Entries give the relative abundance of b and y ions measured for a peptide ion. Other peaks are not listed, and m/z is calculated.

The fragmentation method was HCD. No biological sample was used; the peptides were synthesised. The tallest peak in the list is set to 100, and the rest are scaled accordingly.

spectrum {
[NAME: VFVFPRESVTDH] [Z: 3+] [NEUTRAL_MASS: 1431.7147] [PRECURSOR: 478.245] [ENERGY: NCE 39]
#MZ,Int.,annotation
156.077,100,y1
247.144,26,b2
271.104,22,y2
346.213,1,b3
372.151,8,y3
422.201,1,y7(2+)
470.728,10,y8(2+)
471.220,6,y4
544.262,10,y9(2+)
558.252,2,y5
593.796,5,y10(2+)
667.330,1,y11(2+)
687.294,1,y6
843.396,1,y7
940.448,9,y8
962.509,1,b8
1087.517,3,y9
1186.585,1,y10
}

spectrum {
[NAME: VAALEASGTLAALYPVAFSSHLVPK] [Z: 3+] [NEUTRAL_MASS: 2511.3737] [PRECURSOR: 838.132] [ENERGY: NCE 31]
#MZ,Int.,annotation
147.113,9,y1
171.113,66,b2
242.150,87,b3
244.166,72,y2
297.192,2,y5(2+)
343.234,7,y3
355.234,11,b4
384.224,2,y7(2+)
484.277,14,b5
493.277,6,y9(2+)
555.314,9,b6
591.338,22,y11(2+)
593.377,5,y5
672.869,10,y12(2+)
699.367,4,b8
764.930,2,y14(2+)
767.441,8,y7
800.415,8,b9
913.499,5,b10
914.509,15,y8
979.541,4,y19(2+)
984.536,11,b11
985.547,21,y9
1015.060,2,y20(2+)
1029.039,2,b21(2+)
1055.573,11,b12
1079.581,4,y21(2+)
1084.615,6,y10
1168.657,6,b13
1181.668,100,y11
1344.731,34,y12
1457.815,12,y13
1528.852,13,y14
1599.889,6,y15
}

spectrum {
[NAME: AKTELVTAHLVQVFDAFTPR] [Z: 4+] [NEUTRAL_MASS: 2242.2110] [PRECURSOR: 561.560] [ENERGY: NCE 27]
#MZ,Int.,annotation
175.119,2,y1
187.113,2,y3(2+)
200.139,5,b2
260.648,4,y4(2+)
272.172,14,y2
296.166,3,y5(2+)
301.187,1,b3
321.695,1,b6(2+)
353.680,2,y6(2+)
373.219,34,y3
427.214,7,y7(2+)
431.250,6,b12(3+)
476.267,5,b9(2+)
520.288,51,y4
532.809,9,b10(2+)
543.314,6,b5
582.343,25,b11(2+)
590.311,2,y10(2+)
591.325,37,y5
642.382,4,b6
646.372,100,b12(2+)
695.906,84,b13(2+)
706.352,67,y6
769.440,5,b14(2+)
826.954,25,b15(2+)
853.420,13,y7
862.473,9,b16(2+)
952.489,2,y8
1064.610,2,b10
1163.678,5,b11
1291.737,2,b12
}

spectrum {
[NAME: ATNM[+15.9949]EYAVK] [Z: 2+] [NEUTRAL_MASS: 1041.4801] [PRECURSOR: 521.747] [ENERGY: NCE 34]
#MZ,Int.,annotation
147.113,100,y1
173.092,58,b2
246.181,47,y2
287.135,5,b3
317.218,45,y3
378.683,18,y6(2+)
435.705,16,y7(2+)
480.282,54,y4
486.229,5,y8(2+)
609.324,62,y5
756.360,78,y6
870.403,37,y7
}

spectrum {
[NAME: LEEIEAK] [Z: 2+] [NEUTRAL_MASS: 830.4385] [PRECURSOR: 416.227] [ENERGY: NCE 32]
#MZ,Int.,annotation
147.113,29,y1
218.150,100,y2
230.642,1,y4(2+)
243.134,79,b2
347.193,45,y3
372.177,38,b3
460.277,35,y4
485.261,1,b4
589.319,73,y5
718.362,63,y6
}